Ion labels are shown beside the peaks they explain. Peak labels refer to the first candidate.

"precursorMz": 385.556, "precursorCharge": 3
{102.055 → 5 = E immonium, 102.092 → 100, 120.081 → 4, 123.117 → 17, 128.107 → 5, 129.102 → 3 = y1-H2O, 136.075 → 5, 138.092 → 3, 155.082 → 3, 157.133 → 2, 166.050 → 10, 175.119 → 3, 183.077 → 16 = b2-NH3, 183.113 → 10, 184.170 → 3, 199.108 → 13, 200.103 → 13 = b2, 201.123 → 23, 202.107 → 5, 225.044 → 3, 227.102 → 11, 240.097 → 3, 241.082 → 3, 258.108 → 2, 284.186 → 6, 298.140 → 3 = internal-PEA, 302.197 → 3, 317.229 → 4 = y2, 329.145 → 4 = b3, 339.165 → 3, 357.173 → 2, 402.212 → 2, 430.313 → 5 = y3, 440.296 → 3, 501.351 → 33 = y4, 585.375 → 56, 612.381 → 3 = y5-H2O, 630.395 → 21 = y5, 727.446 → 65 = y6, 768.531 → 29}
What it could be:
- AQEVPEAIR(+14.02)K	0.90
Modified residues: methylation on R9 | Chemical formula: C50H87N15O16 | Theoretical neutral mass: 1153.6455 Da | Order taken from the database: A1-Q2, R9-K10

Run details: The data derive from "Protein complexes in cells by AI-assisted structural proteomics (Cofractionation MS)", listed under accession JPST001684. The sample was prepared from Bacillus subtilis subsp. subtilis str. 168. Recorded for this sample: strain: 168. Cleaved with trypsin. Instrument | Q Exactive.